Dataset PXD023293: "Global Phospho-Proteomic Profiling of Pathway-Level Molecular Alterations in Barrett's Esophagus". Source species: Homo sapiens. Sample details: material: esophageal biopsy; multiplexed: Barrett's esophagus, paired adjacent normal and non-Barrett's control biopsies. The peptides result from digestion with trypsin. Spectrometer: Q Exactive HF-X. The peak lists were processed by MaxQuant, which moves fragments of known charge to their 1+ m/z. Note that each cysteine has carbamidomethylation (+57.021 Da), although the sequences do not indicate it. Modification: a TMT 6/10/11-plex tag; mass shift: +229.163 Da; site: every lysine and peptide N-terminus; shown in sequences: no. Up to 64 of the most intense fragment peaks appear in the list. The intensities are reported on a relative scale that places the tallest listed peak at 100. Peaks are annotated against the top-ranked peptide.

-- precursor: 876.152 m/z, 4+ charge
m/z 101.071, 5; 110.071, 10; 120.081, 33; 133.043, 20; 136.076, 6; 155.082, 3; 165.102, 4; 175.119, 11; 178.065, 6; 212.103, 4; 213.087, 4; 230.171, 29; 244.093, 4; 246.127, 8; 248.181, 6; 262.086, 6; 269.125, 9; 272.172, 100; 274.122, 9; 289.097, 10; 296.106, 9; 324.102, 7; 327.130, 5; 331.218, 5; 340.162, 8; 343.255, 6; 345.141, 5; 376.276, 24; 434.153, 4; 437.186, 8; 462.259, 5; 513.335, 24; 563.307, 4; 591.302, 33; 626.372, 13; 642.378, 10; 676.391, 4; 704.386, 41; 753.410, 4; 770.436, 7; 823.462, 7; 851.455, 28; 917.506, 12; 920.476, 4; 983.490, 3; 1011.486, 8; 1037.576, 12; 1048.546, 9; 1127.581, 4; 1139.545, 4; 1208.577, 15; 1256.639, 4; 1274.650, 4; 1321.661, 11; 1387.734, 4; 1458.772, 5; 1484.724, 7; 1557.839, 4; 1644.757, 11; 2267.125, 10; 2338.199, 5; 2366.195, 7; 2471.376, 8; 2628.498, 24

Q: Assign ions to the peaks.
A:
376.276,y1
513.335,y2
642.378,y3
770.436,y4
917.506,y5
1048.546,y6
1208.577,y7
1321.661,y8
1484.724,y9
1644.757,y10
331.218,b1
462.259,b2
591.302,b3
704.386,b4
851.455,b5
1011.486,b6
1139.545,b7
753.410,y4-NH3
563.307,a3
676.391,a4
823.462,a5
983.490,a6
244.093,internal DQ
246.127,internal CI-CO
262.086,internal TC
274.122,internal CI
289.097,internal CQ
296.106,internal CY-CO
324.102,internal CY
327.130,internal QTD-H2O
345.141,internal QTD
434.153,internal CIC
437.186,internal ICY
101.071,imm. Q
110.071,imm. H
120.081,imm. F
133.043,imm. C(cam)
136.076,imm. Y
230.171,intact tag

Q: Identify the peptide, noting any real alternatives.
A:
  TMELFCQTDQTCICYLCMFQEHK (confidence 99%)